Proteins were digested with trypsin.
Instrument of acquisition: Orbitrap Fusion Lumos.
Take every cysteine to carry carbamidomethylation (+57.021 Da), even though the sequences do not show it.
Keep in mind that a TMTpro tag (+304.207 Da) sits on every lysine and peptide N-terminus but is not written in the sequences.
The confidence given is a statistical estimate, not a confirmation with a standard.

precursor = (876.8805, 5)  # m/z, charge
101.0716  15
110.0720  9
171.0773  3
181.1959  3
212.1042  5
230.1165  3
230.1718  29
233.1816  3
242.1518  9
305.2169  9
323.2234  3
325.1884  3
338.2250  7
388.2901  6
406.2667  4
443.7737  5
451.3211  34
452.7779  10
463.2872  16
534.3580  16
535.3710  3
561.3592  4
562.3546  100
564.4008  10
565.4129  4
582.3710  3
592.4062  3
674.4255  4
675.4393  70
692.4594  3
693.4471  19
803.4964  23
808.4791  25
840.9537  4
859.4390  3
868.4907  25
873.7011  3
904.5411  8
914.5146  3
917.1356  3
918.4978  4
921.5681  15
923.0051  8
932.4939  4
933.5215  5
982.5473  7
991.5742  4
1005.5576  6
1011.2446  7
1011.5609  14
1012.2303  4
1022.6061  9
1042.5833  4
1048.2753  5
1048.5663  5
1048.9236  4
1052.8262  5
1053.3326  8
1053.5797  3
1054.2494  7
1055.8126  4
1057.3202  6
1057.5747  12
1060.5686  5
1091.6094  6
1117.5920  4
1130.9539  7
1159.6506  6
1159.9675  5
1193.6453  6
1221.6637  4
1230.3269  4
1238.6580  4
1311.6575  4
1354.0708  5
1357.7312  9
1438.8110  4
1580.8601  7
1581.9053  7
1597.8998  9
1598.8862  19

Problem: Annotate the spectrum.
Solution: 451.3211 y1+ +K, 564.4008 y2+ +L, 693.4471 y3+ +E, 808.4791 y4+ +D, 921.5681 y5+ +I, 1022.6061 y6+ +T, 1159.6506 y7+ +H, 406.2667 b1+ +T, 463.2872 b2+ +G, 562.3546 b3+ +V, 675.4393 b4+ +I, 803.4964 b5+ +Q, 904.5411 b6+ +T, 991.5742 b7+ +S, 1221.6637 b9+ +TE, 338.2250 y3-H2O++, 452.7779 y5-NH3++, 534.3580 a3+, 242.1518 int(IQ), 101.0716 immonium Q, 110.0720 immonium H, 305.2169 whole tag

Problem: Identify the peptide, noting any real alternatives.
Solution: TGVIQTSTEQSFSKEDQKGQEHTIDELK [99%]

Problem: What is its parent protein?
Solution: Microtubule-associated protein 2 (Map2, P20357), residues 466 to 493.

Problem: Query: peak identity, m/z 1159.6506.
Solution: The ion y7+ accounts for m/z 1159.6506: the last 7 residues (HTIDELK), charge 1+.

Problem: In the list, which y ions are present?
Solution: y1, y2, y3, y4, y5, y6 and y7.

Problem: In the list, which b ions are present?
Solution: b1, b2, b3, b4, b5, b6, b7 and b9.